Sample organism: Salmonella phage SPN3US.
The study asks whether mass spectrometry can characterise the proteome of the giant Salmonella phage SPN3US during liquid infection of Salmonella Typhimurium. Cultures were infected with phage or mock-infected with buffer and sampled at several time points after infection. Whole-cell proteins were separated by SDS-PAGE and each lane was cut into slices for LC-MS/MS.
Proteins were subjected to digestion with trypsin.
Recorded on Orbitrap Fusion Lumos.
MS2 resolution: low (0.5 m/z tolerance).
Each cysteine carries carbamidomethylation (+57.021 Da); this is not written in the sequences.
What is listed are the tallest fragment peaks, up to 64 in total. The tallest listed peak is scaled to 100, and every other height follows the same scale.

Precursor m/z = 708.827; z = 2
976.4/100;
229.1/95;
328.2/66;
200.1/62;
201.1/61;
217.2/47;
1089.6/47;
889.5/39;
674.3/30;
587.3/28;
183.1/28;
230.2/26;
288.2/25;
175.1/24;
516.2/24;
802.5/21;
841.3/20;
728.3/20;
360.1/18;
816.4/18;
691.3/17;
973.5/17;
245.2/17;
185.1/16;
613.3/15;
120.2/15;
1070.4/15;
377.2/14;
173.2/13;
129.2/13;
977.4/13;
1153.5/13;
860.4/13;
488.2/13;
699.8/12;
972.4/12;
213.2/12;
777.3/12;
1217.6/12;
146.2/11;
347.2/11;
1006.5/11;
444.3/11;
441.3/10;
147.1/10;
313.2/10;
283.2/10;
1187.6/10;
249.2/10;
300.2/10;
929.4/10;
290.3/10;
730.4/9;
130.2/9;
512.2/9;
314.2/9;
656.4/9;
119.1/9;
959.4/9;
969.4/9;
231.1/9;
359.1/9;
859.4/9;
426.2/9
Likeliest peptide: AQFTQLDTMM(ox)SK [0.90]; alternatively AQFTQLDTM(ox)MSK [0.10]
The doubt is over which residue is modified.
Calculated mass: 1415.6425 Da; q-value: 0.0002
Interpreted peaks (top candidate):
b2	200.1
y2-17	217.2
b2-17	183.1
y7	841.3
y6	728.3
y5	613.3
F immonium	120.2
y9	1070.4
y1-18	129.2
parent-18(2+)	699.8
y10	1217.6
b3	347.2
y4	512.2
y8	969.4